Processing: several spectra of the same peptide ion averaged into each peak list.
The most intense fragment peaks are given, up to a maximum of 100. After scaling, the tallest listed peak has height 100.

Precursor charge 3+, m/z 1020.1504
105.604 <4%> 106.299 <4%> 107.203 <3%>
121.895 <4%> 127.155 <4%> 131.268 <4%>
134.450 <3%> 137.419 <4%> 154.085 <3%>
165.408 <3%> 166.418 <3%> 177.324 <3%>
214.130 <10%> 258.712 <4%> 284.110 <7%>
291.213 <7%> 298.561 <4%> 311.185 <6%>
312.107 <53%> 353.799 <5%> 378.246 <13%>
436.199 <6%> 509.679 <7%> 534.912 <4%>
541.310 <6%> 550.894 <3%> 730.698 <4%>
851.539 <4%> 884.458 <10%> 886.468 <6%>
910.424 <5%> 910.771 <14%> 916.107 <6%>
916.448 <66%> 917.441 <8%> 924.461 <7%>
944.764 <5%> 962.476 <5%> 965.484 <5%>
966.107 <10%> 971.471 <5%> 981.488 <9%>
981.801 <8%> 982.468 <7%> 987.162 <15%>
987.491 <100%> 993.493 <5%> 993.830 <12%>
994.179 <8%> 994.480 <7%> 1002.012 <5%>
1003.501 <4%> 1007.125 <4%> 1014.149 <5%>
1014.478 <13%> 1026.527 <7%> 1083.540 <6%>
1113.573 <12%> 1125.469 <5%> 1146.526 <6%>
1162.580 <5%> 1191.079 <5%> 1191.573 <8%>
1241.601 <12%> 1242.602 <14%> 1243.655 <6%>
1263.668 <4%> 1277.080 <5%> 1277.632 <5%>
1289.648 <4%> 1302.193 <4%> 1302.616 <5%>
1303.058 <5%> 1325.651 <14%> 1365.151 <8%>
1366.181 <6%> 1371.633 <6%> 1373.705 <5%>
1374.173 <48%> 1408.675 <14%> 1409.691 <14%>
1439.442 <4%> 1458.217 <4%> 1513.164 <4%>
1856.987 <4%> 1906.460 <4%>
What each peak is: 291.213 (y1 +K(+144.10)), 378.246 (y2 +S), 541.310 (y3 +Y), 884.458 (y8), 1026.527 (y10 +AA), 1113.573 (y11 +S), 1242.602 (y12 +E), 1371.633 (y13 +E), 886.468 (y15++ +QK(+144.10)), 1002.012 (y18++ +GSS), 1083.540 (y19++ +Y), 1162.580 (y21++ +SA), 1191.079 (y22++ +G), 1241.601 (y23++ +T), 1277.080 (y24++ +A), 1325.651 (y25++ +P), 1374.173 (y26++ +P), 916.448 (y26+++), 312.107 (b1 +(+144.10)-S(+79.97)), 993.493 (y18-NH3++), 1365.151 (y26-H2O++), 311.185 (b2-H3PO4), 924.461 (b16-H3PO4++), 1003.501 (b18-H3PO4++), 284.110 (a1), 987.491 (precursor-H3PO4+++), 1014.149 (precursor-H2O+++), 1014.478 (precursor-NH3+++), 1191.573 (y22++ isotope)
Sequences that fit:
1. (+144.10)-S(+79.97)PPATGSAYGSSQK(+144.10)EESAASGGAAYSK(+144.10) [98%]
Formula: C118[13C]9H201N33[15N]3O49P
Calculated mass: 3057.4294 Da
Matched intensity: 58%
Protein: Thyroid hormone receptor-associated protein 3 (Thrap3, Q569Z6)
Location: 320-346
Species: Mus musculus

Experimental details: The sample derives from Mus musculus. Fragmentation = HCD.